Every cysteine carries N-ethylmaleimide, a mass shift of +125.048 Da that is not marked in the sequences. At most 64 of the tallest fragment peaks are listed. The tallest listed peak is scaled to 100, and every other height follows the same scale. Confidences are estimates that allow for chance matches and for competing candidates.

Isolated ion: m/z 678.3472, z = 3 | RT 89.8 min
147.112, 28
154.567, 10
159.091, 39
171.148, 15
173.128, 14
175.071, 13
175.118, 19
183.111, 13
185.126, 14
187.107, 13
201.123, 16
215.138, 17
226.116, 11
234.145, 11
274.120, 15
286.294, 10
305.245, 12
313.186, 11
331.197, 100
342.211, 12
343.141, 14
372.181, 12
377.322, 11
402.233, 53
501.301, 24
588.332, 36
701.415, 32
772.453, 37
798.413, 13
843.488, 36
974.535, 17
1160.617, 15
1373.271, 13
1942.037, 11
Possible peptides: {"DSWNSGIISVMAALSVAPSK": "highly likely, 90%"}
PTMs: none | Mass error: -5.0 ppm | Backbone bonds with an ion: 11 of 19 | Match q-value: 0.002 | From protein: MICOS complex subunit MIC13 (Micos13, M0R719) | Location: 83-102 | Organism: Rattus norvegicus | Neutral mass: 2032.020 Da | Order not fixed by the main ion series: D1-I8, S9-V10
Annotated peaks: y(1) (147.11) | y(2) (234.15) | y(3) (331.20) | y(4) (402.23) | y(5) (501.30) | y(6) (588.33) | y(7) (701.42) | y(8) (772.45) | y(9) (843.49) | y(10) (974.54) | y(12) (1160.62) | y(3)-18 (313.19) | y(7)-18^2 (342.21) | a(2) (175.07) | internal-IS-28 (173.13) | internal-IS-18 (183.11) | internal-AL (185.13) | internal-SV (187.11) | internal-IS (201.12) | internal-SW (274.12) | immonium W (159.09)

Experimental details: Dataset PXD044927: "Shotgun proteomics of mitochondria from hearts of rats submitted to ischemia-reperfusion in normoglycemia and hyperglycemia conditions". In terms of species, the sample is from Rattus norvegicus. enzyme=trypsin. Spectra were acquired on Q Exactive HF.